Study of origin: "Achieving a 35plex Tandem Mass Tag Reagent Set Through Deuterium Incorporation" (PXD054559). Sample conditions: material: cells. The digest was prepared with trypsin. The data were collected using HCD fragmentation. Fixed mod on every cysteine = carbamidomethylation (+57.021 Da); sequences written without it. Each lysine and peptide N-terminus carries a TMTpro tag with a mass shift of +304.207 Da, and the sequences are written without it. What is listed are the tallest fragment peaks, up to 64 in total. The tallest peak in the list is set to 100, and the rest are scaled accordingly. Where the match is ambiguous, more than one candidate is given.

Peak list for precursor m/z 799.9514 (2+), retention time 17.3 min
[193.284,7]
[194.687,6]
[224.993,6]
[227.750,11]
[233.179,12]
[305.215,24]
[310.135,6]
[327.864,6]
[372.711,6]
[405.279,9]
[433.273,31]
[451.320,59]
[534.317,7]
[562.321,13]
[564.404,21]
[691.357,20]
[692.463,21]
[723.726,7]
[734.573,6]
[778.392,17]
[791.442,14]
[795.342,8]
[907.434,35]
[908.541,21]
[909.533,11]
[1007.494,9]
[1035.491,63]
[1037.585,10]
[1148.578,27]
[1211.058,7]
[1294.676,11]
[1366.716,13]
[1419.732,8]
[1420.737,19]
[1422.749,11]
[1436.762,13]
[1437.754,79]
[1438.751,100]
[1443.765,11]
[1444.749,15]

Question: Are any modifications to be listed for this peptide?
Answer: No modifications to list.

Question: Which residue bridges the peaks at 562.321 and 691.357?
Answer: Observed difference: 129.036. Matching residue: glutamate (E). Residue mass: 129.043.

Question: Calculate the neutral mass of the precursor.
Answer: M = (m/z − 1.00728) × 2 = 1597.888 Da.

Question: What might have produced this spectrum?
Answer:
1) QEESEQIK (confidence 99%)

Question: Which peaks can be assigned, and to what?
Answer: {"1035.491": "b6", "451.320": "y1", "907.434": "b5", "433.273": "b1", "1148.578": "b7", "305.215": "whole tag", "908.541": "y5", "692.463": "y3", "564.404": "y2", "691.357": "b3", "778.392": "b4", "791.442": "prec-NH3++", "562.321": "b2", "1037.585": "y6", "1007.494": "a6", "405.279": "a1", "534.317": "a2"}